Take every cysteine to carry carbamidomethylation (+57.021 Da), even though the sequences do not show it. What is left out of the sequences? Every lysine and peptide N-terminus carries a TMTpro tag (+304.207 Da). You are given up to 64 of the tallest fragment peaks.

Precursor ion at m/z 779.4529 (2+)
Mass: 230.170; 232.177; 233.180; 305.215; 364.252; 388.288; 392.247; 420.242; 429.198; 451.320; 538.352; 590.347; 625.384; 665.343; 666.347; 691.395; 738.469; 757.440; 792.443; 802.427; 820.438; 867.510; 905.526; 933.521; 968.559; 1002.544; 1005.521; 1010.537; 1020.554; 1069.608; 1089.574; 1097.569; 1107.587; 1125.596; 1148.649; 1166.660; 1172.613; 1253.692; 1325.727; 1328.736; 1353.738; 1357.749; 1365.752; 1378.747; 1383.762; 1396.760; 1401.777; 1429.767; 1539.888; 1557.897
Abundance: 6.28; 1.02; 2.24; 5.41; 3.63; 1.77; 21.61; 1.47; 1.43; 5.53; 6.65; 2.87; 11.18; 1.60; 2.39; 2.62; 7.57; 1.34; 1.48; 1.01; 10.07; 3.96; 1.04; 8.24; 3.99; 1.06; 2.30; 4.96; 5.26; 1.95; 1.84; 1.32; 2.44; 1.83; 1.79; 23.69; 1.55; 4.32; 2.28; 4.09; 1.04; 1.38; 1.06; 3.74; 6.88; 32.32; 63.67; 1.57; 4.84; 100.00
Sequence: SPTTELSSK - 0.99
Mods: only the fixed ones | Intensity explained: 60% | Backbone bonds with an ion: 8 of 8 | Species: Rattus norvegicus | Measured neutral mass: 1556.891 Da
Labelled peaks: 1557.897 [p], 1166.660 [y(8)], 392.247 [b(1)], 625.384 [y(3)], 820.438 [b(5)], 933.521 [b(6)], 738.469 [y(4)], 538.352 [y(2)], 451.320 [y(1)], 305.215 [intact tag], 1020.554 [b(7)], 968.559 [y(6)], 867.510 [y(5)], 364.252 [a(1)], 590.347 [b(3)], 691.395 [b(4)], 1107.587 [b(8)], 1069.608 [y(7)], 1089.574 [b(8)-18], 1148.649 [y(8)-18], 792.443 [a(5)], 429.198 [int(PTTE)], 1002.544 [b(7)-18], 905.526 [a(6)], 802.427 [b(5)-18]

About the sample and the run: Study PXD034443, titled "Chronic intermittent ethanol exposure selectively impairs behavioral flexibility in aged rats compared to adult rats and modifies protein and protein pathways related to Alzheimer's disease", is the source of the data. Species sampled: Rattus norvegicus. The sample: material: hippocampus; time: young adult (8 weeks old at start); tmt mix: ethanol gavage and water gavage rats; fraction: 1. The peptides result from digestion with trypsin. Mass spectrometer: Q Exactive HF.